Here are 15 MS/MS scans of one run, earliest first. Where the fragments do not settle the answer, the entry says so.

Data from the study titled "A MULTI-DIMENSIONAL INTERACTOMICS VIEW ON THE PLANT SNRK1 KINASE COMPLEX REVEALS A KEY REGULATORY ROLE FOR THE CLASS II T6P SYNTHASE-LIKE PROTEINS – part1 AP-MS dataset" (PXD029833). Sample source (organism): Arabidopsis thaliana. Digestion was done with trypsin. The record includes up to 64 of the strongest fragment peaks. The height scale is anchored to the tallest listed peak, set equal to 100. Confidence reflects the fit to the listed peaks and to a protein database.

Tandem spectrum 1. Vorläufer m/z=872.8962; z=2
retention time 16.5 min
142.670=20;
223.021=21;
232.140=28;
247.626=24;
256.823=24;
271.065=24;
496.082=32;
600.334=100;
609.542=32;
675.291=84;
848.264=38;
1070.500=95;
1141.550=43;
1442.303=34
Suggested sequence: GESSDKAPEEDPVQEK
Reliability: weak
Assigned peaks: 600.334 = y5+, 1070.500 = y9+, 1141.550 = y10+ +A, 675.291 = b7+

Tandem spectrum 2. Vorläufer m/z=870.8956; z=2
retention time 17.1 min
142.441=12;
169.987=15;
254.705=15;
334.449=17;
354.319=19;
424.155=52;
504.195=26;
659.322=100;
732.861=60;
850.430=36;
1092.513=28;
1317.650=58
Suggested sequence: M(+15.99)EFPQNQSSTAQQTK
Reliability: strong
Modifications: oxidation on M1
Assigned peaks: 850.430 = y8+, 1317.650 = y12+, 659.322 = y12++, 732.861 = y13++ +F, 424.155 = b3+ +M(+15.99)EF

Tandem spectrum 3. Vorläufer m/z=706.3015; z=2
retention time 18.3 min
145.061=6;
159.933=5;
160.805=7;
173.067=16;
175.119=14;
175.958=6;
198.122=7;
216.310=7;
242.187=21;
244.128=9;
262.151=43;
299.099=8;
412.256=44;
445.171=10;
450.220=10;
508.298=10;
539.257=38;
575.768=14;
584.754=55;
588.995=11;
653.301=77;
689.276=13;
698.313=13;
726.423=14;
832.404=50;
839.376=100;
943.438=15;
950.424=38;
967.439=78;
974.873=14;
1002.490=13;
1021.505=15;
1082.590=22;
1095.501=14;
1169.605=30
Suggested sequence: GDSGQQWNGGYSR
Reliability: very strong
Modifications: none
Assigned peaks: 175.119 = y1+ +R, 262.151 = y2+ +S, 539.257 = y5+ +GGY, 653.301 = y6+ +N, 839.376 = y7+ +W, 967.439 = y8+ +Q, 1095.501 = y9+ +Q, 445.171 = b5+, 299.099 = b4-H2O+, 145.061 = a2+

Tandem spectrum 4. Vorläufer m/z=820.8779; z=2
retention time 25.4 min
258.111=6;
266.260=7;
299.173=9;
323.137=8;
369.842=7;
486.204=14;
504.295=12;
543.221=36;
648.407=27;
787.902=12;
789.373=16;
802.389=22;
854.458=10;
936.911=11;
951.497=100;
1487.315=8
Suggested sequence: (-17.03)-QPNYGM(+15.99)PPPGSQVNR
Reliability: strong
Modifications: cyclisation to pyroglutamate on the N-terminus and oxidation on M6
Assigned peaks: 854.458 = y8+, 951.497 = y9+ +P, 323.137 = b3+ +(-17.03)-QPN, 486.204 = b4+ +Y, 543.221 = b5+ +G

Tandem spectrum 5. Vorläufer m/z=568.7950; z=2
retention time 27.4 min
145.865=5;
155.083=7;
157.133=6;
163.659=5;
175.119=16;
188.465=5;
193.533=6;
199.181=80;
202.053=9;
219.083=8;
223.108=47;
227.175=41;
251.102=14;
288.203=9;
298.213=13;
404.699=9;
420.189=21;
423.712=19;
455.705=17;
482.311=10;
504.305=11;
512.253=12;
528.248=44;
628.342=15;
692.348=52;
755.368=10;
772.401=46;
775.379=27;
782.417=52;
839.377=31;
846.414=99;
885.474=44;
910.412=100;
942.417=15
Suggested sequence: LLAM(+15.99)EQM(+15.99)LR
Reliability: very strong
Modifications: oxidation on M4 and oxidation on M7
Species: Arabidopsis thaliana
Assigned peaks: 175.119 = y1+ +R, 288.203 = y2+ +L, 692.348 = y5+ +EQM(+15.99), 839.377 = y6+ +M(+15.99), 420.189 = y6++, 910.412 = y7+ +A, 455.705 = y7++, 512.253 = y8++ +L, 227.175 = b2+ +LL, 298.213 = b3+ +A, 628.342 = y5-CH4SO+, 775.379 = y6-CH4SO+, 846.414 = y7-CH4SO+, 423.712 = y7-CH4SO++, 199.181 = a2+

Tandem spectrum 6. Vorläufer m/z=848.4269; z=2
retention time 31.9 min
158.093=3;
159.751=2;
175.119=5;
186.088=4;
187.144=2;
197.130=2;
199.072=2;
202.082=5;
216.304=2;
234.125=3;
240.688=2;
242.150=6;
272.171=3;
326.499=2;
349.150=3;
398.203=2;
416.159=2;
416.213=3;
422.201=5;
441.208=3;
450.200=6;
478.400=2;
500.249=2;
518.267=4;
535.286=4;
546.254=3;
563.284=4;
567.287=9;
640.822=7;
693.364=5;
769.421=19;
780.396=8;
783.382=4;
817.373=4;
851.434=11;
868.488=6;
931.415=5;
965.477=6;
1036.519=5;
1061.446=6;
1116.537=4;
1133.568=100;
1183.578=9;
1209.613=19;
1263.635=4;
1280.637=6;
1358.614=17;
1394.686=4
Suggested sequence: ITSNFPANASYNIQR
Reliability: very strong
Modifications: none
Assigned peaks: 175.119 = y1+ +R, 693.364 = y5+, 780.396 = y6+ +S, 851.434 = y7+ +A, 965.477 = y8+ +N, 1036.519 = y9+ +A, 1133.568 = y10+ +P, 567.287 = y10++, 1280.637 = y11+ +F, 640.822 = y11++, 1394.686 = y12+ +N, 416.213 = b4+, 563.284 = b5+ +F, 158.093 = y1-NH3+, 1116.537 = y10-NH3+, 197.130 = b2-H2O+, 398.203 = b4-H2O+, 546.254 = b5-NH3+, 187.144 = a2+, 535.286 = a5+, 186.088 = AN internal, 202.082 = SN internal, 242.150 = IQ internal, 349.150 = SNF internal, 441.208 = PANAS internal, 450.200 = TSNF internal

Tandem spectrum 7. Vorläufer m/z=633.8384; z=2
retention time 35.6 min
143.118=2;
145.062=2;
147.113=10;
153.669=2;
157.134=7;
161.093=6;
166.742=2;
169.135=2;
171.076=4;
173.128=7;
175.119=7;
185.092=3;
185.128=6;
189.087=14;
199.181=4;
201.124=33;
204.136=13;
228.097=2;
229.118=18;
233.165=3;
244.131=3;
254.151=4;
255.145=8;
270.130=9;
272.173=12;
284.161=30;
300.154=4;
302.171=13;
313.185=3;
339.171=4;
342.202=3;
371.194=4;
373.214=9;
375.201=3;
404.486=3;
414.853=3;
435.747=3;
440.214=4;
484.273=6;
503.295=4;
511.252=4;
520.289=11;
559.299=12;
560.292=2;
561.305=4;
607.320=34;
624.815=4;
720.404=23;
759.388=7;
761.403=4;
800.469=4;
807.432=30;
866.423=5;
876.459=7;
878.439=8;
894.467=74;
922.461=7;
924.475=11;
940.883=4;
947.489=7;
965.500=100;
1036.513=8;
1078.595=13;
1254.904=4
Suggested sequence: TSIASSLSFTPR
Reliability: very strong
Modifications: none
Assigned peaks: 175.119 = y1+ +R, 272.173 = y2+ +P, 520.289 = y4+ +FT, 607.320 = y5+ +S, 720.404 = y6+ +L, 807.432 = y7+ +S, 965.500 = y9+ +AS, 1078.595 = y10+ +I, 189.087 = b2+ +TS, 302.171 = b3+ +I, 373.214 = b4+ +A, 894.467 = b9+, 255.145 = y2-NH3+, 947.489 = y9-H2O+, 171.076 = b2-H2O+, 284.161 = b3-H2O+, 876.459 = b9-H2O+, 161.093 = a2+, 157.134 = IA-CO internal, 173.128 = SI-CO internal, 185.128 = IA internal, 201.124 = SI internal

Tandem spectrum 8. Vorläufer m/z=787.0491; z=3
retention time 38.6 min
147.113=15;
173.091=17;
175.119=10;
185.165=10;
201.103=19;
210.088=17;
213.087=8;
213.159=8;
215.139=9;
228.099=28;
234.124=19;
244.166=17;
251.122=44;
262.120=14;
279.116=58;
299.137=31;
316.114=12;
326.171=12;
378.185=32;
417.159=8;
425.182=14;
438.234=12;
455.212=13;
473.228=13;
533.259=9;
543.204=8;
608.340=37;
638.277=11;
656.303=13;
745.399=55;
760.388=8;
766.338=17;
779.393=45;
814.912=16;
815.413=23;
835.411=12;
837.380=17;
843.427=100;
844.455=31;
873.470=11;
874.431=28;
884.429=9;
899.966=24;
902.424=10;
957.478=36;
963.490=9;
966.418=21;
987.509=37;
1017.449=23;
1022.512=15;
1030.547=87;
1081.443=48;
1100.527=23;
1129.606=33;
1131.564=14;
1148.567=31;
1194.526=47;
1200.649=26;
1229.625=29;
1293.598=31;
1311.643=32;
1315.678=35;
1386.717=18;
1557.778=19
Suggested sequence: GSTAEDLGAGNADAVWVHGLGYAK
Reliability: very strong
Modifications: none
Species: Arabidopsis thaliana
Assigned peaks: 147.113 = y1+ +K, 438.234 = y4+ +GYA, 608.340 = y6+ +GL, 745.399 = y7+ +H, 1030.547 = y9+ +WV, 1129.606 = y10+ +V, 1200.649 = y11+ +A, 1315.678 = y12+ +D, 1386.717 = y13+ +A, 1557.778 = y15+ +GN, 779.393 = y15++, 814.912 = y16++ +A, 843.427 = y17++ +G, 899.966 = y18++ +L, 957.478 = y19++ +D, 228.099 = b3-H2O+, 299.137 = b4-H2O+, 543.204 = b6-H2O+, 173.091 = TA internal, 316.114 = AED internal, 417.159 = TAED internal, 815.413 = y16++ isotope
Another precursor seems to contribute: MFVLDEADEM(+15.99)LSR/2 at m/z 786.36, with 175.119 = y1+, 279.116 = b2+, 378.185 = b3+, 766.338 = y6+, 837.380 = y7+, 966.418 = y8+, 1081.443 = y9+, 1194.526 = y10+, 1293.598 = y11+

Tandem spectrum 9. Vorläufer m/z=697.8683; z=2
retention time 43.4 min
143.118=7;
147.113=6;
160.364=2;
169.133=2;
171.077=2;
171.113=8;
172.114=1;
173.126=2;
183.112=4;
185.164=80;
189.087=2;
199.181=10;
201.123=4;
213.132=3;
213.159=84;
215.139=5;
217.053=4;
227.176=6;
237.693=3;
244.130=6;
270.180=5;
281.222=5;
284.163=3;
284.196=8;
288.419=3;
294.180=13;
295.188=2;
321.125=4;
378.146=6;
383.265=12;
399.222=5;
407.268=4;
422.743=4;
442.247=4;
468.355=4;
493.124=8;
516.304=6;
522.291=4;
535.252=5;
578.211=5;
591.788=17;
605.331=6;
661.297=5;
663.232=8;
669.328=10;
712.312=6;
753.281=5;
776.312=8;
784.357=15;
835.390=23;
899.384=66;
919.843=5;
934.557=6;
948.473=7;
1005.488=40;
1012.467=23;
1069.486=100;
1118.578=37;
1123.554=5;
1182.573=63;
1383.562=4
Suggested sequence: LVLGIDDM(+15.99)DIFK
Reliability: very strong
Modifications: oxidation on M8
Assigned peaks: 147.113 = y1+ +K, 294.180 = y2+ +F, 407.268 = y3+ +I, 522.291 = y4+ +D, 669.328 = y5+ +M(+15.99), 784.357 = y6+ +D, 899.384 = y7+ +D, 1012.467 = y8+ +I, 1069.486 = y9+ +G, 535.252 = y9++, 1182.573 = y10+ +L, 591.788 = y10++, 213.159 = b2+ +LV, 383.265 = b4+ +LG, 605.331 = y5-CH4SO+, 948.473 = y8-CH4SO+, 1005.488 = y9-CH4SO+, 1118.578 = y10-CH4SO+, 185.164 = a2+, 143.118 = LG-CO internal, 171.113 = LG internal, 270.180 = VLG internal, 284.196 = LGI internal, 399.222 = LGID internal, 493.124 = DDM(+15.99)D internal

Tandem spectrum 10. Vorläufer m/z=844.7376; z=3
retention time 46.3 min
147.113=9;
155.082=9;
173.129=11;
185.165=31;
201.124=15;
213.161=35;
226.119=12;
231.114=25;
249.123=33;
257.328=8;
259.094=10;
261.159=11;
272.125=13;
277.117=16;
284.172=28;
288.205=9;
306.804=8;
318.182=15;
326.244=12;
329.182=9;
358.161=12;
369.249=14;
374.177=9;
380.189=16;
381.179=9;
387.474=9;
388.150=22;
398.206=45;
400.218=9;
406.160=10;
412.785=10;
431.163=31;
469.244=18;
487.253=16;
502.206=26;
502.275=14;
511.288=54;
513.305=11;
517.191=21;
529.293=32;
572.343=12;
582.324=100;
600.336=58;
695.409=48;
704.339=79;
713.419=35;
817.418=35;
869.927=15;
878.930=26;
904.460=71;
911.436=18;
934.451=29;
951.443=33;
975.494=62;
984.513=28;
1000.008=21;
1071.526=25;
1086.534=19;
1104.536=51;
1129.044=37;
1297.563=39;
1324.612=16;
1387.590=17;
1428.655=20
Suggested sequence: EFEELQSHVESLEASLSDAFHK
Reliability: very strong
Modifications: none
Assigned peaks: 147.113 = y1+ +K, 284.172 = y2+ +H, 502.275 = y4+ +AF, 704.339 = y6+ +SD, 817.418 = y7+ +L, 904.460 = y8+ +S, 975.494 = y9+ +A, 1104.536 = y10+ +E, 878.930 = y16++, 277.117 = b2+ +EF, 406.160 = b3+ +E, 1428.655 = b12+, 1086.534 = y10-H2O+, 869.927 = y16-H2O++, 934.451 = y17-NH3++, 388.150 = b3-H2O+, 517.191 = b4-H2O+, 1297.563 = b11-H2O+, 249.123 = a2+, 329.182 = LQS internal

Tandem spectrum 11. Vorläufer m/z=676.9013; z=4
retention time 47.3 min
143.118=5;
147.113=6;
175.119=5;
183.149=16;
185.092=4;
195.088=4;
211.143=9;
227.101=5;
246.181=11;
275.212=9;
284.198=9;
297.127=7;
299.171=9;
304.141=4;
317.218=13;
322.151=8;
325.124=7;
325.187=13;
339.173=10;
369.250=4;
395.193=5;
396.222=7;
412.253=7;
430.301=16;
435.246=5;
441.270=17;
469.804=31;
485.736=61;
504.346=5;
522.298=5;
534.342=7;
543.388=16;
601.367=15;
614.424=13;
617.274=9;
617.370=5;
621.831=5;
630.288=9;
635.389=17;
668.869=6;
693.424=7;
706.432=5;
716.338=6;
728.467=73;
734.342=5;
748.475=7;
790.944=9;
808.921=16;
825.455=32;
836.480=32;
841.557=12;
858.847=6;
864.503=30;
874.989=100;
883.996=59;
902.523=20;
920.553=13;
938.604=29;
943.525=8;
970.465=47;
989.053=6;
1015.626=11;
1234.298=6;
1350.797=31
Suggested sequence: IGLLHTLATLPSHPESVPINALLAVK
Reliability: very strong
Modifications: none
Assigned peaks: 147.113 = y1+ +K, 246.181 = y2+ +V, 317.218 = y3+ +A, 430.301 = y4+ +L, 543.388 = y5+ +L, 614.424 = y6+ +A, 728.467 = y7+ +N, 841.557 = y8+ +I, 938.604 = y9+ +P, 469.804 = y9++, 1350.797 = y13+, 836.480 = y16++ +PSH, 864.503 = y25+++, 284.198 = b3+ +IGL, 534.342 = b5+ +LH, 635.389 = b6+ +T, 748.475 = b7+ +L, 920.553 = b9+ +AT, 790.944 = b15++, 883.996 = b17++ +SV, 989.053 = b19++ +PI, 617.370 = b6-H2O+, 1015.626 = b10-H2O+, 825.455 = b16-H2O++, 874.989 = b17-H2O++, 143.118 = a2+, 183.149 = LP-CO internal, 185.092 = PS internal, 211.143 = LP internal, 227.101 = PE internal, 299.171 = INA internal, 304.141 = PSH-H2O internal, 322.151 = PSH internal, 325.187 = PIN internal, 369.250 = ALLA internal, 396.222 = PINA internal, 412.253 = INAL internal

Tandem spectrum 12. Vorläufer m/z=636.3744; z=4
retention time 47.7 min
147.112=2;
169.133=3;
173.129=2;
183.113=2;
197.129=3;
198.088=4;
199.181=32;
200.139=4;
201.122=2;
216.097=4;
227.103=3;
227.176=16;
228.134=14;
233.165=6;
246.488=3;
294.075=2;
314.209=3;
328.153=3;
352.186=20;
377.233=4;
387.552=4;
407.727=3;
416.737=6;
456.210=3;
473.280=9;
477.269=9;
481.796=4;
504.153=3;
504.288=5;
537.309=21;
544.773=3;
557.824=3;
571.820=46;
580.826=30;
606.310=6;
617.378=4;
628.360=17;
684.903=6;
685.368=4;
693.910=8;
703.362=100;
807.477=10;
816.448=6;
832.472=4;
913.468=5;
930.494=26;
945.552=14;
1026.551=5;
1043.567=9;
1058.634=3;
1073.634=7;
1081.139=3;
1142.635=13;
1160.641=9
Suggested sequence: ILPVGIHISQLQSILNLPETQTK
Reliability: strong
Modifications: none
Species: Arabidopsis thaliana
Assigned peaks: 147.112 = y1+ +K, 477.269 = y4+ +TQT, 606.310 = y5+ +E, 703.362 = y6+ +P, 352.186 = y6++, 816.448 = y7+ +L, 930.494 = y8+ +N, 1043.567 = y9+ +L, 227.176 = b2+ +IL, 1058.634 = b10+, 693.910 = b13++ +LQS, 913.468 = y8-NH3+, 1026.551 = y9-NH3+, 684.903 = b13-H2O++, 199.181 = a2+, 169.133 = PV-CO internal, 173.129 = IS-CO internal, 183.113 = IS-H2O internal, 197.129 = PV internal, 198.088 = SQ-H2O internal, 200.139 = LN-CO internal, 201.122 = IS internal, 216.097 = SQ internal, 227.103 = PE internal, 228.134 = LN internal, 314.209 = SIL internal, 328.153 = PET internal, 456.210 = PETQ internal, 617.378 = PVGIHI internal

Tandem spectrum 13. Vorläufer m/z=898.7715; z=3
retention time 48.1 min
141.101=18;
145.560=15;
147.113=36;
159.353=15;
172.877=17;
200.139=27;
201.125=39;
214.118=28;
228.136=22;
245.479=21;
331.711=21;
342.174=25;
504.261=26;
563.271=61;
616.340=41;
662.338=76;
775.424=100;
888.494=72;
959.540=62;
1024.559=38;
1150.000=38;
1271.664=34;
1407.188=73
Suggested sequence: VNPWNIDAVTEAM(+15.99)DYALIVSEAEK
Reliability: strong
Modifications: oxidation on M13
Species: Arabidopsis thaliana
Assigned peaks: 147.113 = y1+ +K, 563.271 = y5+, 662.338 = y6+ +V, 775.424 = y7+ +I, 888.494 = y8+ +L, 959.540 = y9+ +A, 214.118 = b2+ +VN, 200.139 = NI-CO internal, 201.125 = VT internal, 228.136 = NI internal

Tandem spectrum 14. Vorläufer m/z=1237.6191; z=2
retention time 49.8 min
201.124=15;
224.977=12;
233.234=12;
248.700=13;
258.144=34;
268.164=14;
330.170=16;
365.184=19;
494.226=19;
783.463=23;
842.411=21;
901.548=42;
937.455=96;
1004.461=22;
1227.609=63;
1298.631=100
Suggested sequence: SLGLETPFAM(+15.99)IAGSEIFSLEMSK
Reliability: strong
Modifications: oxidation on M10
Assigned peaks: 365.184 = y3+ +MSK, 494.226 = y4+ +E, 1298.631 = y12+, 937.455 = y17++, 201.124 = b2+ +SL, 258.144 = b3+ +G

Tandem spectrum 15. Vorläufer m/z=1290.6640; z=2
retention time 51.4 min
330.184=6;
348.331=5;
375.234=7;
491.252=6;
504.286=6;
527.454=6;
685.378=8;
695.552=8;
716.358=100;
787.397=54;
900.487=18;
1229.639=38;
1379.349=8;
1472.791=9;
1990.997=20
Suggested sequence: VTFLELYNEEITDLLAPEDLSR
Reliability: strong
Modifications: none
Assigned peaks: 375.234 = y3+ +LSR, 716.358 = y6+ +PED, 787.397 = y7+ +A, 900.487 = y8+ +L, 1229.639 = y11+ +TDL, 1990.997 = y17+, 330.184 = b3-H2O+, 491.252 = TFLE internal